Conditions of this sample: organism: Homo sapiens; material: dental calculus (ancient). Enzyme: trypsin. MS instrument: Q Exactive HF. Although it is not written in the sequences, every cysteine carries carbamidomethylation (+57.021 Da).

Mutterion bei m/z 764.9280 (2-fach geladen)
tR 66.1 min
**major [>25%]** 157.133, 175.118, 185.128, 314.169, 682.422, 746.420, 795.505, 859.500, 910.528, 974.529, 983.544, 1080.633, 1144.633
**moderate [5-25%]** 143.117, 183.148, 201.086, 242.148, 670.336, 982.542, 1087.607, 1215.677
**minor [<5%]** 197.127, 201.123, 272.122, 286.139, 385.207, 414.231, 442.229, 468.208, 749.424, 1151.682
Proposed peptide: IAEAGLDLPTM[Oxidation]LLR
Estimated confidence: 0.99
Other contenders: none
Mods: oxidation on M11
Molecular formula: C67H117N17O21S
Calculated monoisotopic mass: 1527.8331 Da
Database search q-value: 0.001
Measured neutral mass: 1527.841 Da
Stretches of unproven order: I1-A2, P9-L13
Assignments: 746.420 is y6 | 185.128 is b2 | 974.529 is y8 | 682.422 is y6-CH4SO | 1144.633 is y10 | 314.169 is b3 | 859.500 is y7 | 910.528 is y8-CH4SO | 1080.633 is y10-CH4SO | 795.505 is y7-CH4SO | 157.133 is a2 | 175.118 is y1 | 201.086 is AE internal | 1215.677 is y11 | 242.148 is AGL internal | 1087.607 is y9 | 670.336 is b7 | 414.231 is a5 | 385.207 is b4 | 272.122 is AEA internal | 286.139 is GLD internal | 442.229 is b5